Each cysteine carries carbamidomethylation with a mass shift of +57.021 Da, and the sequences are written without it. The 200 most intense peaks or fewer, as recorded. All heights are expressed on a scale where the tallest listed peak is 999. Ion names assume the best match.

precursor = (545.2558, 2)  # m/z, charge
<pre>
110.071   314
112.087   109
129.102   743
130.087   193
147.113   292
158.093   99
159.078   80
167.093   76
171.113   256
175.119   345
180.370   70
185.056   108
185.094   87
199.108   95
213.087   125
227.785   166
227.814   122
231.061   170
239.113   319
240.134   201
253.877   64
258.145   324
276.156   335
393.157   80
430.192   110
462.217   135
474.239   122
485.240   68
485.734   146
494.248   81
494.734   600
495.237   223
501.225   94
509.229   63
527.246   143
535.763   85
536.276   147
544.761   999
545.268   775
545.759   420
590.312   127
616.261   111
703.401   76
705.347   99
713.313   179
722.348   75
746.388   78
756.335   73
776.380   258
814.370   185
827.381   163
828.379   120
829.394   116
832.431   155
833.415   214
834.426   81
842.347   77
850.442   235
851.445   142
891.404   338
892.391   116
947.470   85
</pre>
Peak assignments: 147.113 is y1 +K, 276.156 is y2 +E, 462.217 is y4 +AN(deam), 590.312 is y5 +K, 705.347 is y6 +D, 776.380 is y7 +A, 891.404 is y8 +D, 494.734 is y9²⁺ +P, 199.108 is b2 +TP, 129.102 is y1-H2O, 130.087 is y1-NH3, 258.145 is y2-H2O, 485.734 is y9-H2O²⁺, 171.113 is a2, 430.192 is DADK internal, 527.246 is PDADK internal, 495.237 is y9²⁺ iso1
Candidate: TPDADKAN(deam)EK
Estimated probability: 99%
Chemical formula: C44H72N12O20; Calculated mass: 1088.4986 Da; Mass error: -1.4 ppm; Matched intensity: 37%; Bonds covered: 8 of 9; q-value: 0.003; Organism: Mus musculus; Observed mass: 1088.497 Da; Order not shown by the fragments: A7-N8

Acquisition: The sample analysed here came from Mus musculus. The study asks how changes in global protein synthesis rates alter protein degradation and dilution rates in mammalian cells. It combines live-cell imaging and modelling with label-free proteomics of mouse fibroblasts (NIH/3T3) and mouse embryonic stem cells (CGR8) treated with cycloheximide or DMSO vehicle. For digestion, trypsin was used. Fragment spectra were generated by HCD and measured on Orbitrap Exploris 480.